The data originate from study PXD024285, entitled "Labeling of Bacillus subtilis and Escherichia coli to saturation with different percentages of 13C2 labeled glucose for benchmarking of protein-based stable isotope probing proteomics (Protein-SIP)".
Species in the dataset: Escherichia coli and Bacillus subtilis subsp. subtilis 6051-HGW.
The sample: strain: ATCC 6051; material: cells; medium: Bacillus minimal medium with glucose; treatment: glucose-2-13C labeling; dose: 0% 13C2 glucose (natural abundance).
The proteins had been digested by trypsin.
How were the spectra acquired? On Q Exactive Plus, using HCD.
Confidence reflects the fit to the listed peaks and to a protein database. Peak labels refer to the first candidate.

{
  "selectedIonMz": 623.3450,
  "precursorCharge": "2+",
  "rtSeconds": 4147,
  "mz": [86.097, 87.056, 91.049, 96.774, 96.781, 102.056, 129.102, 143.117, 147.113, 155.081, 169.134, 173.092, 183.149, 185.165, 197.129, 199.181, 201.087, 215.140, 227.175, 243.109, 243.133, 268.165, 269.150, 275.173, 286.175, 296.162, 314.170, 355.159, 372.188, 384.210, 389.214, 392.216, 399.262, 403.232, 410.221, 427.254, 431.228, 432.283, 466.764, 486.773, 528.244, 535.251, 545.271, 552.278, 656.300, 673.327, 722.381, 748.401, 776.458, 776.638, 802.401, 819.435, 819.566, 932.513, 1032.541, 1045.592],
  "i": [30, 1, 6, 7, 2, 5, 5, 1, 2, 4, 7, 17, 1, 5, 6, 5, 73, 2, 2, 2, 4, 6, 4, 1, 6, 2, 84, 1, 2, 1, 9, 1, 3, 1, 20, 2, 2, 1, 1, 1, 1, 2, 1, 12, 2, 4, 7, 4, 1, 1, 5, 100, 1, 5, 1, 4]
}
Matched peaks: imm L/I (86.097) | imm N (87.056) | imm E (102.056) | y1-H2O (129.102) | y1 (147.113) | internal PV-CO (169.134) | a2 (173.092) | internal PV (197.129) | internal LL-CO (199.181) | b2 (201.087) | internal EL-CO (215.140) | internal LL (227.175) | internal NQ (243.109) | internal EL (243.133) | internal PVA (268.165) | y2 (275.173) | a3 (286.175) | b3-H2O (296.162) | b3 (314.170) | y3-NH3 (372.188) | y3 (389.214) | a4 (399.262) | y7++ (410.221) | b4 (427.254) | internal PVAY (431.228) | y8++ (466.764) | y4-NH3 (535.251) | internal PVAYN (545.271) | y4 (552.278) | internal PVAYNQ (673.327) | y6 (722.381) | y7-NH3 (802.401) | y7 (819.435) | y8 (932.513)
Sequence: AELLPVAYNQK
Chance of being right: 99%
Modifications: none; Formula: C57H92N14O17; Precursor error: -0.8 ppm; Share of listed intensity explained: 89%; Bonds covered: 8 of 10; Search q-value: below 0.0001; From protein: Putative NAD(P)H nitroreductase YodC (yodC, P81102); Position in protein: 59-69; Organism: Bacillus subtilis; Precursor neutral mass: 1244.675 Da; Residues whose order the peaks leave open: A1-E2, V6-A7